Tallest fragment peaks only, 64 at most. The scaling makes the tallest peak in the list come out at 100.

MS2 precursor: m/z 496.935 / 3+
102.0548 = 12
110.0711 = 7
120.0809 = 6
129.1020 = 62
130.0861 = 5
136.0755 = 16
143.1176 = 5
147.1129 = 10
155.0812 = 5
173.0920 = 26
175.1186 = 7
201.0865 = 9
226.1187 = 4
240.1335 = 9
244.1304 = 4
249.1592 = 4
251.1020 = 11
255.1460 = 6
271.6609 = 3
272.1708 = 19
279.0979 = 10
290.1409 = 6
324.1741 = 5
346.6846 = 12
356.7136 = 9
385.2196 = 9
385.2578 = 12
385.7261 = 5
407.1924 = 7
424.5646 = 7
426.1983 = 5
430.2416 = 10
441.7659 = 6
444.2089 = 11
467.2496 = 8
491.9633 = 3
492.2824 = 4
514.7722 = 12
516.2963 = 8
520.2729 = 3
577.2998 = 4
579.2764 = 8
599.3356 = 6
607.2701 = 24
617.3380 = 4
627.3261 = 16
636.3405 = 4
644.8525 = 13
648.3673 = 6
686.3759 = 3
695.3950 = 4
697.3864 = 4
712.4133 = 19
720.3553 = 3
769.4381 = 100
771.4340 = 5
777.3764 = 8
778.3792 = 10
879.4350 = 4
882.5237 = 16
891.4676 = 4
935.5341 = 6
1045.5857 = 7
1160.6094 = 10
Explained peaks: 769.4381 y7, 173.0920 a2, 607.2701 b5, 712.4133 y6, 272.1708 y2, 136.0755 imm(Y), 882.5237 y8, 644.8525 y11++, 385.2578 y3, 102.0548 imm(E), 251.1020 internal-DY-CO, 444.2089 b4, 279.0979 internal-DY, 430.2416 y11+++, 1160.6094 y10, 201.0865 b2, 385.2196 y7++, 356.7136 y6++, 516.2963 y4, 579.2764 a5, 777.3764 b7, 1045.5857 y9, 407.1924 internal-KDY, 175.1186 y1, 255.1460 y2-NH3, 441.7659 y8++, 599.3356 y5, 426.1983 b4-H2O, 695.3950 y6-NH3, 244.1304 internal-KD, 636.3405 y11-NH3++, 720.3553 b6, 520.2729 internal-KDYI
Suggested sequence: AEKDYIGLT[-18.0106]MLPR - very likely
Modified residues: dehydration on T9 | Calculated monoisotopic mass: 1487.7806 Da | Matched intensity: 63% | Bonds covered: 11 of 12 | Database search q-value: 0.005 | Measured neutral mass: 1487.783 Da

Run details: The sample material stems from Akkermansia muciniphila ATCC BAA-835. Digestion: trypsin. Fragmentation was carried out by HCD, with Orbitrap Exploris 480 as the instrument.